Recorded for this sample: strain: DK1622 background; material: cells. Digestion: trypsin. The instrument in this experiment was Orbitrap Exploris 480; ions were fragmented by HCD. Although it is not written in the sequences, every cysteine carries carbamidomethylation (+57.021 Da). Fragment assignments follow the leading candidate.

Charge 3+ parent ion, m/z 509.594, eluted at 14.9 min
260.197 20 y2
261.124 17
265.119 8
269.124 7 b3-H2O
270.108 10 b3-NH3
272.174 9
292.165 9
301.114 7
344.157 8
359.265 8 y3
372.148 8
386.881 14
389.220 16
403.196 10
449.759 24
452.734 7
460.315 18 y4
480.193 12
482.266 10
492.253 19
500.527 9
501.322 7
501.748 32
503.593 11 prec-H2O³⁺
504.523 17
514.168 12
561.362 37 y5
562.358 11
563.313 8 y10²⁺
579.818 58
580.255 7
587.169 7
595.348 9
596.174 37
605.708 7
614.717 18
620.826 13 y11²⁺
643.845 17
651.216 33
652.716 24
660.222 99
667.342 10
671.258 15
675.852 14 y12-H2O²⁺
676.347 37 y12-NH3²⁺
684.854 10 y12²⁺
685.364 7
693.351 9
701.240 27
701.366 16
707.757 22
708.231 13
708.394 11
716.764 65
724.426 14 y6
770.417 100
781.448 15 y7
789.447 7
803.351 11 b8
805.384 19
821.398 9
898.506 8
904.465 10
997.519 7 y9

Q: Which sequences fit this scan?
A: GTQDKDTGYTTVLK [99%]

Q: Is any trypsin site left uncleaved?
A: Cleavage was missed after K5, for a total of 1.

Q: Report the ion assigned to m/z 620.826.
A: mz=620.826; ion=y11²⁺; description=the last 11 residues (DKDTGYTTVLK), charge 2+

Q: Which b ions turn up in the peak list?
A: b8.

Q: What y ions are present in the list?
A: y2, y3, y4, y5, y6, y7, y9, y10, y11 and y12.